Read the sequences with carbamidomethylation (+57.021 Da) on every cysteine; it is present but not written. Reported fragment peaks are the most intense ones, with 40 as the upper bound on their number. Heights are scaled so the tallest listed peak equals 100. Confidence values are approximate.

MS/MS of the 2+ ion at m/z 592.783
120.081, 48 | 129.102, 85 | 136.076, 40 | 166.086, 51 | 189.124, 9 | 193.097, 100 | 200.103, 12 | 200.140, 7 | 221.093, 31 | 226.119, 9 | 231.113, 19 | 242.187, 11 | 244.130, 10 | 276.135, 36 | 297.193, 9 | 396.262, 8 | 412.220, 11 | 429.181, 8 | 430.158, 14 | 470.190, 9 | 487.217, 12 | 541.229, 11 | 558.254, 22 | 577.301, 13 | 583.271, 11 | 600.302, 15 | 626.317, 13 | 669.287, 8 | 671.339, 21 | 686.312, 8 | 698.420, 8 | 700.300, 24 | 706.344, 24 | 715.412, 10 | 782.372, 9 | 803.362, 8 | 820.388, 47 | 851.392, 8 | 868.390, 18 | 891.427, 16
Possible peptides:
#1 GYIKDENAQF | confident
Chemical formula: C53H77N13O18; Monoisotopic mass: 1183.5510 Da; Bond coverage: 7 of 9; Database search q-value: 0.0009; Protein: Alpha-mannosidase (aman-1, Q20829); Location: 749-758; Precursor neutral mass: 1183.551 Da
Annotation: 166.086: y1+ +F; 851.392: y7+; 221.093: b2+ +GY; 577.301: b5+ +IKD; 706.344: b6+ +E; 820.388: b7+ +N; 891.427: b8+ +A; 276.135: y2-H2O+; 803.362: b7-NH3+; 193.097: a2+; 200.103: int AQ; 242.187: int IK; 244.130: int KD; 430.158: int DENA; 487.217: int KDEN; 120.081: immonium F; 136.076: immonium Y

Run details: Derived from Caenorhabditis elegans. Sample conditions: strain: syp-4::ha(ie29); gfp::cosa-1(meIs8); genotype: HA-tagged SYP-4, GFP-tagged COSA-1; material: meiotic nuclei from germline; time: young adult (48 hours after L1); medium: peptone-enriched nematode growth medium with E. coli OP50; treatment: bait: anti-HA antibody (SYP-4::HA); extract: anti-HA immunoprecipitation, in-gel digestion. Digestion enzyme: chymotrypsin.